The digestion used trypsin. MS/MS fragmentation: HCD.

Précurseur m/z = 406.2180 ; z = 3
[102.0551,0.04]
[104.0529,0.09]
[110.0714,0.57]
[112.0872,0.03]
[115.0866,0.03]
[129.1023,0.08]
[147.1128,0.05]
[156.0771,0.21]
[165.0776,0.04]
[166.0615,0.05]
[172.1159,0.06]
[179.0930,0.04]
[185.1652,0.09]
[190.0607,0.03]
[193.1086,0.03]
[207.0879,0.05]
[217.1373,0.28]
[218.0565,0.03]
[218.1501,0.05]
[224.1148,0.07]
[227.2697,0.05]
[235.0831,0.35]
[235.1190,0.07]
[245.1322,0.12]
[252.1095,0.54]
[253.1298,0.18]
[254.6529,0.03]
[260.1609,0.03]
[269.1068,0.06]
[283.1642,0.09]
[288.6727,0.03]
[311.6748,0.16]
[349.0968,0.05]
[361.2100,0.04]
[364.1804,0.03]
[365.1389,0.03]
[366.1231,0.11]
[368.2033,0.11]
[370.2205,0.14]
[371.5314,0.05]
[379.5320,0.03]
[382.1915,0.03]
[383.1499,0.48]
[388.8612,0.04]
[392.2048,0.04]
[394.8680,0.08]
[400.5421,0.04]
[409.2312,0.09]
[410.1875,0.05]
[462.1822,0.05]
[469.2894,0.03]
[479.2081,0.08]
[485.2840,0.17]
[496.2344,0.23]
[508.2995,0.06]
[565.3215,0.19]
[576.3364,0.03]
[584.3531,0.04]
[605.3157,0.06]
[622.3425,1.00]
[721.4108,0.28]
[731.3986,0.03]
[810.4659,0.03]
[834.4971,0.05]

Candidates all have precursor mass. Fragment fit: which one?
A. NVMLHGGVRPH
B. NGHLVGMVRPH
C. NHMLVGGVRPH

Candidate C: NHMLVGGVRPH.

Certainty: very high
Fragment annotation: 104.0529 (immonium M), 110.0714 (immonium H), 112.0872 (immonium R-NH3), 156.0771 (y1+), 217.1373 (int. ML-CO), 224.1148 (a2+), 235.0831 (b2-NH3+), 235.1190 (y2-H2O+), 245.1322 (int. ML), 252.1095 (b2+), 253.1298 (y2+), 254.6529 (y4++), 269.1068 (int. HM), 283.1642 (y5++), 311.6748 (y6++), 361.2100 (y7++), 365.1389 (b3-H2O+), 366.1231 (b3-NH3+), 368.2033 (y10+++), 370.2205 (int. GGVR), 382.1915 (int. HML), 383.1499 (b3+), 392.2048 (y3-NH3+), 400.5421 (precursor-NH3+++), 409.2312 (y3+), 479.2081 (b4-NH3+), 496.2344 (b4+), 508.2995 (y4+), 565.3215 (y5+), 605.3157 (y6-NH3+), 622.3425 (y6+), 721.4108 (y7+), 834.4971 (y8+)